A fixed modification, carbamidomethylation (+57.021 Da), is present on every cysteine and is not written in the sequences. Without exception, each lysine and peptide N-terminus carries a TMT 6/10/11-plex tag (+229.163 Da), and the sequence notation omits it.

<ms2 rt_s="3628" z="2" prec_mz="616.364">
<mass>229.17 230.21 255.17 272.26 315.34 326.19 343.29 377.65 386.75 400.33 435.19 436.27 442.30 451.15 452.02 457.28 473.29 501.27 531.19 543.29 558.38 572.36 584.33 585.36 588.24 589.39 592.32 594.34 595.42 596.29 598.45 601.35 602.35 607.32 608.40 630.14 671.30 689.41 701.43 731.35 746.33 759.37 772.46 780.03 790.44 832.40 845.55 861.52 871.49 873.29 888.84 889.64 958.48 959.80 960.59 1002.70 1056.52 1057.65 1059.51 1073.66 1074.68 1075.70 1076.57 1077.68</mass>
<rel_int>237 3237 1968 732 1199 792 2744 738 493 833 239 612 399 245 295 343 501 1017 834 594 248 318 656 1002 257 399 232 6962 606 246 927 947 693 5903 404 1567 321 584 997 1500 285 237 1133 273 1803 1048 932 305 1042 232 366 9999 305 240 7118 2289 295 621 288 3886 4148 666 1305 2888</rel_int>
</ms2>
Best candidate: LGTTSTVAPR 99%
Chemical formula: C50[13C]4H95N14[15N]O17; Calculated monoisotopic mass: 1230.7135 Da; Backbone bonds with an ion: 7 of 9; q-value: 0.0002
Labelled peaks:
- 255.17: y2-NH3
- 315.34: a1
- 326.19: y3-NH3
- 343.29: b1 or y3
- 400.33: b2
- 442.30: y4
- 473.29: a3
- 501.27: b3
- 543.29: y5
- 584.33: b4-H2O
- 607.32: precursor-H2O++
- 630.14: y6
- 671.30: b5-H2O
- 689.41: b5
- 731.35: y7
- 772.46: b6-H2O
- 790.44: b6
- 832.40: y8
- 861.52: a7
- 871.49: b7-H2O or y9-H2O
- 889.64: y9 or b7
- 960.59: b8
- 1057.65: b9

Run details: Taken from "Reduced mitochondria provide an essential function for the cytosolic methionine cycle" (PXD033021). The biological source of the sample is Paratrimastix pyriformis. Recorded for this sample: material: cells; tmt channels: differential centrifugation subcellular fractions (LOPIT). Digestion protease: trypsin. The spectra come from Orbitrap Fusion, and fragmentation was by CID. Fragment tolerance: 0.5 m/z.